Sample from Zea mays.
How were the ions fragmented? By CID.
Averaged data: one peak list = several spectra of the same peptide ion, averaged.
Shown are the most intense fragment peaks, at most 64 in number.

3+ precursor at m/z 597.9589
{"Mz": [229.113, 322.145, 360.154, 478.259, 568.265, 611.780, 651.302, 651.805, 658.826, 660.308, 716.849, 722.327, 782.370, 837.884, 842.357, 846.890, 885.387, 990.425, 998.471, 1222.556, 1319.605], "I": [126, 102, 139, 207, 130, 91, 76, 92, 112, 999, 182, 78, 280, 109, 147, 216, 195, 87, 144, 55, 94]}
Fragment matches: y4 (478.259); y6 (722.327); y7 (885.387); y8 (998.471); y9²⁺ (568.265); y10 (1222.556); y10²⁺ (611.780); y11 (1319.605); y11²⁺ (660.308); y12²⁺ (716.849); y13²⁺ (782.370); y14²⁺ (846.890); b2 (229.113); b3 (360.154); y11-H2O²⁺ (651.302); y14-H2O²⁺ (837.884); internal PSH (322.145); y11-H2O²⁺ 13C (651.805)
Assignment: VEMIPSHLYEDFPSK - 99%
Calculated monoisotopic mass: 1790.8549 Da
Cleavages seen: 10 of 14
Residues the ladder does not order: E10-D11, F12-K15